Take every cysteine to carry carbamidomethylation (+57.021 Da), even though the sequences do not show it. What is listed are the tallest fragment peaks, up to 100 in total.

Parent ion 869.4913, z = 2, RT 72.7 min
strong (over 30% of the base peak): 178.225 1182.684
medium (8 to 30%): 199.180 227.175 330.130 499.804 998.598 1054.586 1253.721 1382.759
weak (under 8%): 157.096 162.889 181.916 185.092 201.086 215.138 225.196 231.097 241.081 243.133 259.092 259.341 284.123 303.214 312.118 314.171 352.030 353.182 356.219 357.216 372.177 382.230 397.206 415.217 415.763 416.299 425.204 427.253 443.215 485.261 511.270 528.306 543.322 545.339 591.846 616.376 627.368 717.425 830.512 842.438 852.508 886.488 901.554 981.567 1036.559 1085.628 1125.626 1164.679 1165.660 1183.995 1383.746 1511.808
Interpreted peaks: 303.21 (y2), 416.30 (y3), 545.34 (y4), 616.38 (y5), 717.43 (y6), 830.51 (y7), 901.55 (y8), 998.60 (y9), 499.80 (y9 2+), 1085.63 (y10), 543.32 (y10 2+), 1182.68 (y11), 591.85 (y11 2+), 1253.72 (y12), 627.37 (y12 2+), 1382.76 (y13), 1511.81 (y14), 227.18 (b2), 356.22 (b3), 485.26 (b4), 981.57 (y9-NH3), 1164.68 (y11-H2O), 1165.66 (y11-NH3), 199.18 (a2), 157.10 (PS-CO internal), 185.09 (PS internal), 201.09 (EA internal), 215.14 (LT internal), 231.10 (EE-CO internal), 241.08 (EE-H2O internal), 243.13 (LE internal), 259.09 (EE internal), 312.12 (EEA-H2O internal), 314.17 (AEL internal), 330.13 (EEA internal), 353.18 (APSP internal), 357.22 (ALTA internal), 372.18 (LEE internal), 415.22 (LTAE internal), 443.22 (LEEA internal)
Sequence: LLEEAPSPALTAELRK
Reliability: very high, 99%
Other candidates: nothing close
Elemental formula: C77H132N20O25
Monoisotopic mass: 1736.9672 Da
Intensity explained: 75%
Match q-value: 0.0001
Measured neutral mass: 1736.968 Da

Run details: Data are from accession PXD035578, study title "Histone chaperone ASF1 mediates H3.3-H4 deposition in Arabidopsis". Taxonomy: Arabidopsis thaliana. The sample: strain: Col-0; method: IP-MS, 140 min gradient, Orbitrap. Proteolysis was carried out with trypsin. The peptide ions were fragmented by HCD.